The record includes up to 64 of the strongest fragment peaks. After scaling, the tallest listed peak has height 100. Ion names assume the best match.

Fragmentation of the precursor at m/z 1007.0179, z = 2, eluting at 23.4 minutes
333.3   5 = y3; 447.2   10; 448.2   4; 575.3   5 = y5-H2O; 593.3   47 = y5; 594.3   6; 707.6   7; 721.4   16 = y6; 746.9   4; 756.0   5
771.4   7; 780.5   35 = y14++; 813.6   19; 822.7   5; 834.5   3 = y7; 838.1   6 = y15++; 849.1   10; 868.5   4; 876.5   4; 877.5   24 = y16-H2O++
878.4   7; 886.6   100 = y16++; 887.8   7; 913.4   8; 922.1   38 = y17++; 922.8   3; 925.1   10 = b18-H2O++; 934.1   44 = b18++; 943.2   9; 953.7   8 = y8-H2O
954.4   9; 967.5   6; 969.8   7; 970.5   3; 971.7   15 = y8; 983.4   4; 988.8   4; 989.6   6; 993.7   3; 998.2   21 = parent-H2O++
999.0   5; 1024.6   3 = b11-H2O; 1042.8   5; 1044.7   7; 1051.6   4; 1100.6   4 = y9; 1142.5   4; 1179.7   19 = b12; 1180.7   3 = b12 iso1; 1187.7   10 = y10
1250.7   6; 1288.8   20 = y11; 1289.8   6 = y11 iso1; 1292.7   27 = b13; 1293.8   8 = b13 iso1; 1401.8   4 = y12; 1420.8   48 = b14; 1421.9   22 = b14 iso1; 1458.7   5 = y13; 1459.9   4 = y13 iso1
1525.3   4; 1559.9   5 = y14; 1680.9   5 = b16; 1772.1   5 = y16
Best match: GIAPDTGITSEHLKPYADK (secure)
Cleavages seen: 15 of 18
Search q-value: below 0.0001
Precursor neutral mass: 2012.021 Da

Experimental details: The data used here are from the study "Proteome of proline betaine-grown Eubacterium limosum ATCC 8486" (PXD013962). The biological source of the sample is Eubacterium limosum. Anaerobic cultures harvested at OD600 0.45; cryogrinding, RIPA and urea/thiourea lysis, TCA precipitation, trypsin digestion; 2D LC (high-pH C18, 8 fractions, then low-pH C18) on Orbitrap Fusion with CID/ETD ion-trap MS2. Experimental condition: strain: ATCC 8486; material: cells; medium: defined medium with 50 mM proline betaine; treatment: growth substrate proline betaine. The digest was prepared with trypsin. MS/MS acquired on Orbitrap Fusion. Low-resolution MS/MS; allow 0.5 m/z on fragment masses.